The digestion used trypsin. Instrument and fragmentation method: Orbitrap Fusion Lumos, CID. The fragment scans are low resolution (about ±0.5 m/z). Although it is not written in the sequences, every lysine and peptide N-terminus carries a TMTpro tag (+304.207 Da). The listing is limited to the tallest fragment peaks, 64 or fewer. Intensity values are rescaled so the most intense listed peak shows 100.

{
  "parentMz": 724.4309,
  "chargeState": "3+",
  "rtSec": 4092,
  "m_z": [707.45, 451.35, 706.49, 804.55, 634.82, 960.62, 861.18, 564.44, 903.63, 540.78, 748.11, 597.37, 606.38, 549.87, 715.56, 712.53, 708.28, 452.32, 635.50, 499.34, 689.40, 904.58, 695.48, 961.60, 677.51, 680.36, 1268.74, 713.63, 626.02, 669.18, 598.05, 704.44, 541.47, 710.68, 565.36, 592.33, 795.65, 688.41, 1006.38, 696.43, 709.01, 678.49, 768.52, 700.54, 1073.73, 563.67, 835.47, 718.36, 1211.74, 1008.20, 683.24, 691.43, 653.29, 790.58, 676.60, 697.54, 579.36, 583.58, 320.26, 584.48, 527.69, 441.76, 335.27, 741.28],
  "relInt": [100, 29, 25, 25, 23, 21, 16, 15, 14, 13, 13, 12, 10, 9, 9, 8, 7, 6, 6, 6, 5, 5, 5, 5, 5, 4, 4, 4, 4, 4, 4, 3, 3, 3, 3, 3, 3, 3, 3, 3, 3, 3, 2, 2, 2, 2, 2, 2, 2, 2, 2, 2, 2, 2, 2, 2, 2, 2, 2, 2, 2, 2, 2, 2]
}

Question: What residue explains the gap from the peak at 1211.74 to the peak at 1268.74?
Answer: The gap equals 57.00 and corresponds to glycine (G), which has a residue mass of 57.02.

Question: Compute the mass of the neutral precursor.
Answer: Neutral mass: 2170.271 Da; formula: (m/z − 1.00728) × 3.

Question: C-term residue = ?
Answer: Lysine, i.e. K.

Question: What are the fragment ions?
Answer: 451.35 = y1, 499.34 = b7++, 540.78 = b8-H2O++, 549.87 = b8++, 564.44 = y2, 565.36 = y2 isotope, 597.37 = b9-H2O++, 606.38 = b9++, 634.82 = b10++, 677.51 = y3, 678.49 = y3 isotope, 748.11 = b12++, 768.52 = b5, 804.55 = b13++, 861.18 = b14++, 903.63 = y5, 904.58 = y5 isotope, 960.62 = y6, 961.60 = y6 isotope, 1073.73 = y7, 1211.74 = b9, 1268.74 = b10

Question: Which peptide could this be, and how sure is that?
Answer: AVGHVNDTLGPELIK (prob. 99%)

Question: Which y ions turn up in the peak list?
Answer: y1, y2, y3, y5, y6 and y7.

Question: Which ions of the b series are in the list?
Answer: b5, b7, b8, b9, b10, b12, b13 and b14.

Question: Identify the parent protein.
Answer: Enolase (Eno, P15007), residues 132 to 146.

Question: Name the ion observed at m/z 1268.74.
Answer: Ion: b10. m/z: 1268.74. Corresponds to the first 10 residues (AVGHVNDTLG), charge 1+.